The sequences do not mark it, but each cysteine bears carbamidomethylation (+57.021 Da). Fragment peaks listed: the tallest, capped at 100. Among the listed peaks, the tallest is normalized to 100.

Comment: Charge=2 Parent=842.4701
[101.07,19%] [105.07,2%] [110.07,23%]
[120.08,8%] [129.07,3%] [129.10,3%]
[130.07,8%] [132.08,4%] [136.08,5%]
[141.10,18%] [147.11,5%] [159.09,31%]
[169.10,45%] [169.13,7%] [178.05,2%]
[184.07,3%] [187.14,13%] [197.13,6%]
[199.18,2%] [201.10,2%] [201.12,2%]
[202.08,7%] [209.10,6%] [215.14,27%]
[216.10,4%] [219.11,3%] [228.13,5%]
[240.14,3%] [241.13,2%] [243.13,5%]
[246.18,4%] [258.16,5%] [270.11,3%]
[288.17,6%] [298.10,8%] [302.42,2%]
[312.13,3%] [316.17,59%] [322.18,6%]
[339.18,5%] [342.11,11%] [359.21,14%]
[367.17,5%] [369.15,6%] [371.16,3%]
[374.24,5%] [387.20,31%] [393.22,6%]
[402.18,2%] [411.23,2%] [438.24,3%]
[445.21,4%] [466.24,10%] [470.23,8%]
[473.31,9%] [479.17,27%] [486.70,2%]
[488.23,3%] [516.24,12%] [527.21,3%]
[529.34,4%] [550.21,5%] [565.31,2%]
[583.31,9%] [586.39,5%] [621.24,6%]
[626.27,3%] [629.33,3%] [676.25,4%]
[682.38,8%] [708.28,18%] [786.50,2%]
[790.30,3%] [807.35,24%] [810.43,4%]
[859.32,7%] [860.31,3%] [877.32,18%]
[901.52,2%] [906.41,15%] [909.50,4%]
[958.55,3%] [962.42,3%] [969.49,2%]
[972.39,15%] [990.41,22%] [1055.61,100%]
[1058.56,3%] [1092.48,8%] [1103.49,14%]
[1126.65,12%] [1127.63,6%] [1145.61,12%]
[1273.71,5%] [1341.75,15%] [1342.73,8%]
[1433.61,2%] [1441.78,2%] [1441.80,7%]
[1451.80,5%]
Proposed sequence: EIPAFAPGDTVIVQVK [0.99]
Modifications: none
Chemical formula: C78H126N18O23
Calculated monoisotopic mass: 1682.9243 Da
Error: +0.8 ppm
Intensity explained: 37%
Backbone bonds with an ion: 12 of 15
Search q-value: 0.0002
Order not shown by the fragments: E1-I2, P3-A4, T10-V11
Assignments:
147.11 y1 +K
246.18 y2 +V
374.24 y3 +Q
473.31 y4 +V
586.39 y5 +I
786.50 y7 +TV
901.52 y8 +D
958.55 y9 +G
1055.61 y10 +P
1126.65 y11 +A
1273.71 y12 +F
1441.80 y14 +PA
243.13 b2 +EI
411.23 b4 +PA
629.33 b6 +FA
129.10 y1-H2O
322.18 b3-H2O
393.22 b4-H2O
215.14 a2
270.11 PGD internal
316.17 PAF internal
371.16 PGDT internal
387.20 PAFA internal
583.31 PGDTVI internal
101.07 Imm-Q
120.08 Imm-F

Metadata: Digestion of the proteins employed trypsin. Data were collected on Orbitrap Fusion. Fragment peaks have been charge-reduced to 1+ wherever their charge could be determined.